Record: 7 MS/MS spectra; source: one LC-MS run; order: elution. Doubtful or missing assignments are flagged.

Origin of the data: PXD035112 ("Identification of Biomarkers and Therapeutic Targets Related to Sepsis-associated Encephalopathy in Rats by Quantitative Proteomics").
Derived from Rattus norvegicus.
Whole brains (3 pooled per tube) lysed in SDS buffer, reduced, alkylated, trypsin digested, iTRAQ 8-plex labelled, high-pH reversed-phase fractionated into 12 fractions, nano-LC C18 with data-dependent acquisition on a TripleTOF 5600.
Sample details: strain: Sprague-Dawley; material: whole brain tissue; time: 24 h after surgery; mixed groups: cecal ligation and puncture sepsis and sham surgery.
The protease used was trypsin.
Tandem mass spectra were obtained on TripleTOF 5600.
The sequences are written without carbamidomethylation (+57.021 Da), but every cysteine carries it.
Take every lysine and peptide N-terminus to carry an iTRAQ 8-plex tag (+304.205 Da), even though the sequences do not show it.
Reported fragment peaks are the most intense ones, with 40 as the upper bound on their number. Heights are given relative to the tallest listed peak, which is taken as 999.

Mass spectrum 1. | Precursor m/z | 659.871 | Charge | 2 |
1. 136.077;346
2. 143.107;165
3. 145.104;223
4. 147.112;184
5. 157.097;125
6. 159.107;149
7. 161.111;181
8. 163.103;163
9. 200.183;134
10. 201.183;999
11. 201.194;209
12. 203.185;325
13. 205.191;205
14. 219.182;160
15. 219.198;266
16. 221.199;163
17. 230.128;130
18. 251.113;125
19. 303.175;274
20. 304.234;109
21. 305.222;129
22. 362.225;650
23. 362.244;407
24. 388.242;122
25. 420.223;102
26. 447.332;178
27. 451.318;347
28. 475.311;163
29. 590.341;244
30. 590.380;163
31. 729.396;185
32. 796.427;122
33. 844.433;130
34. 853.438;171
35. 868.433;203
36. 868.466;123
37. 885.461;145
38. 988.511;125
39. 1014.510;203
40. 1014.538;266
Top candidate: unassigned

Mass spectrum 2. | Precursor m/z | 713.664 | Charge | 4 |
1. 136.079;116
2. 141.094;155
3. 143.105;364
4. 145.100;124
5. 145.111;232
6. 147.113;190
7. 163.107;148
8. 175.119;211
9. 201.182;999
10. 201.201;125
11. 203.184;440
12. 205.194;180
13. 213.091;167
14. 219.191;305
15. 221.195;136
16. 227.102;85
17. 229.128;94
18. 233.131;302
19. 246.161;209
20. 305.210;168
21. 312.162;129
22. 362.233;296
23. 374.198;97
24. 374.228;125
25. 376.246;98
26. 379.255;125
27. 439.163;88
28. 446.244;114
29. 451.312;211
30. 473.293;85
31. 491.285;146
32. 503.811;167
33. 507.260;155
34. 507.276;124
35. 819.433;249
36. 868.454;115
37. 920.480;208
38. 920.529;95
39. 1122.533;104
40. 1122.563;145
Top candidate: GKPDVVVKEDEEYK
Confidence: low
Competing matches: none
Assigned peaks:
1. 136.079;116 "?"
2. 141.094;155 "?"
3. 143.105;364 "?"
4. 145.100;124 "?"
5. 145.111;232 "?"
6. 147.113;190 "?"
7. 163.107;148 "?"
8. 175.119;211 "?"
9. 201.182;999 "?"
10. 201.201;125 "?"
11. 203.184;440 "?"
12. 205.194;180 "?"
13. 213.091;167 "?"
14. 219.191;305 "?"
15. 221.195;136 "?"
16. 227.102;85 "?"
17. 229.128;94 "?"
18. 233.131;302 "?"
19. 246.161;209 "?"
20. 305.210;168 "intact tag"
21. 312.162;129 "?"
22. 362.233;296 "b_1+"
23. 374.198;97 "?"
24. 374.228;125 "?"
25. 376.246;98 "?"
26. 379.255;125 "?"
27. 439.163;88 "?"
28. 446.244;114 "?"
29. 451.312;211 "y_1+"
30. 473.293;85 "?"
31. 491.285;146 "?"
32. 503.811;167 "b_4++"
33. 507.260;155 "?"
34. 507.276;124 "?"
35. 819.433;249 "?"
36. 868.454;115 "?"
37. 920.480;208 "?"
38. 920.529;95 "?"
39. 1122.533;104 "?"
40. 1122.563;145 "?"

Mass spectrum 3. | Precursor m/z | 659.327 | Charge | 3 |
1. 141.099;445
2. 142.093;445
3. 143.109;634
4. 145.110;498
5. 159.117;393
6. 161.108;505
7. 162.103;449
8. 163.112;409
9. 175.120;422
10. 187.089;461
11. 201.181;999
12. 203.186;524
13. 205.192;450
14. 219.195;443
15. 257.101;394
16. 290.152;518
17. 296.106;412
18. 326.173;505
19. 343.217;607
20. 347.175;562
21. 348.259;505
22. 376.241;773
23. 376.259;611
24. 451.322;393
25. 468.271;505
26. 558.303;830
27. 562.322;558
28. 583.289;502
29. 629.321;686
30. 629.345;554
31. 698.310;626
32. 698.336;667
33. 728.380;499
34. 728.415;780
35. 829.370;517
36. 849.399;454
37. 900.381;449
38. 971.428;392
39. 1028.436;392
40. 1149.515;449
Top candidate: not identified

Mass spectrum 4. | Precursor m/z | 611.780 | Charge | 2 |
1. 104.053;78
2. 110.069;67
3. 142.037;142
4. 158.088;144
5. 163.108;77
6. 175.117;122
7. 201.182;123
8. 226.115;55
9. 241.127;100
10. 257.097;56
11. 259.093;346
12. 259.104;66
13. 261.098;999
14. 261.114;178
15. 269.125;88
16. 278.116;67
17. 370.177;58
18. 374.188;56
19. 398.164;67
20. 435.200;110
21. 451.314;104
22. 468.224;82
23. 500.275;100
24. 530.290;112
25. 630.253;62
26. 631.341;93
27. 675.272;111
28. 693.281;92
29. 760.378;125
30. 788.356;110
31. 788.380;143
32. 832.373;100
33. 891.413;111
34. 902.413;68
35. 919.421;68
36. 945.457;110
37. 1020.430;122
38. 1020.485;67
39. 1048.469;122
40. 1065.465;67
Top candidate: unassigned

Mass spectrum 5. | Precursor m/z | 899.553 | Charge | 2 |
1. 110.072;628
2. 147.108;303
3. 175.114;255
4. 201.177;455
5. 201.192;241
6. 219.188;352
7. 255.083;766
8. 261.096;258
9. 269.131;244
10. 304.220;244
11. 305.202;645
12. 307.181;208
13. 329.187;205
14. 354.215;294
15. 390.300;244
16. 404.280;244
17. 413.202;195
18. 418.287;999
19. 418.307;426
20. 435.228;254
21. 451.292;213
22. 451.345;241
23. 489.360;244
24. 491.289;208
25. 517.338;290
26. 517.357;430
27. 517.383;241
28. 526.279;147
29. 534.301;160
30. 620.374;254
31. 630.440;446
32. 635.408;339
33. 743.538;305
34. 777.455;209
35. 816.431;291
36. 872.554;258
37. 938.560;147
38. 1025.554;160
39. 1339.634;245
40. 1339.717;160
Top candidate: IVILEYQPSK
Confidence: very low
Competing matches: none
Assigned peaks:
1. 110.072;628 "?"
2. 147.108;303 "?"
3. 175.114;255 "?"
4. 201.177;455 "?"
5. 201.192;241 "?"
6. 219.188;352 "?"
7. 255.083;766 "?"
8. 261.096;258 "?"
9. 269.131;244 "?"
10. 304.220;244 "?"
11. 305.202;645 "?"
12. 307.181;208 "?"
13. 329.187;205 "?"
14. 354.215;294 "?"
15. 390.300;244 "a_1+"
16. 404.280;244 "?"
17. 413.202;195 "?"
18. 418.287;999 "?"
19. 418.307;426 "?"
20. 435.228;254 "?"
21. 451.292;213 "?"
22. 451.345;241 "?"
23. 489.360;244 "?"
24. 491.289;208 "?"
25. 517.338;290 "?"
26. 517.357;430 "b_2+"
27. 517.383;241 "?"
28. 526.279;147 "?"
29. 534.301;160 "?"
30. 620.374;254 "?"
31. 630.440;446 "b_3+"
32. 635.408;339 "y_3+"
33. 743.538;305 "b_4+"
34. 777.455;209 "?"
35. 816.431;291 "?"
36. 872.554;258 "?"
37. 938.560;147 "?"
38. 1025.554;160 "?"
39. 1339.634;245 "?"
40. 1339.717;160 "?"

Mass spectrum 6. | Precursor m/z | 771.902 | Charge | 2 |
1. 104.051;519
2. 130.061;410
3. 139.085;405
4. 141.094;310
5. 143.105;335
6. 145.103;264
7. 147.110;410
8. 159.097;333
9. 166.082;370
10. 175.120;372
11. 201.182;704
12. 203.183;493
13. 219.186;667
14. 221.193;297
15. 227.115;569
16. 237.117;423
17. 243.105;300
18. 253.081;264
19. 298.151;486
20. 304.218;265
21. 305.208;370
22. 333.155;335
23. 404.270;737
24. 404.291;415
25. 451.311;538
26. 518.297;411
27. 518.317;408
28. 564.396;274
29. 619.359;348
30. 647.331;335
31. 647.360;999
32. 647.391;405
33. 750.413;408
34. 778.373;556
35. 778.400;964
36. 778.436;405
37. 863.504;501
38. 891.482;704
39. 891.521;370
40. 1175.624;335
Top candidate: not identified

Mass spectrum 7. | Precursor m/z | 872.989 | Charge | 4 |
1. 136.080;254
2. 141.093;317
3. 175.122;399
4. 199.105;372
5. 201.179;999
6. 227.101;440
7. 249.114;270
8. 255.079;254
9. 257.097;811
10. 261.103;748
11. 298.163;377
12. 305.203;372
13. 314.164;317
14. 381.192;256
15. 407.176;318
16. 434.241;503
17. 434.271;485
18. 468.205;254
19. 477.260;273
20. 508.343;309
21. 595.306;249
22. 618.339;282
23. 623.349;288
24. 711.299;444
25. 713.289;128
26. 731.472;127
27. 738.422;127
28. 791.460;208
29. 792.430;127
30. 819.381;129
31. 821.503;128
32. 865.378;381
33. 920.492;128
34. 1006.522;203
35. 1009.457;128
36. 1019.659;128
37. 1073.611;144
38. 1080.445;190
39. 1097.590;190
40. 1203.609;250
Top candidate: no reliable match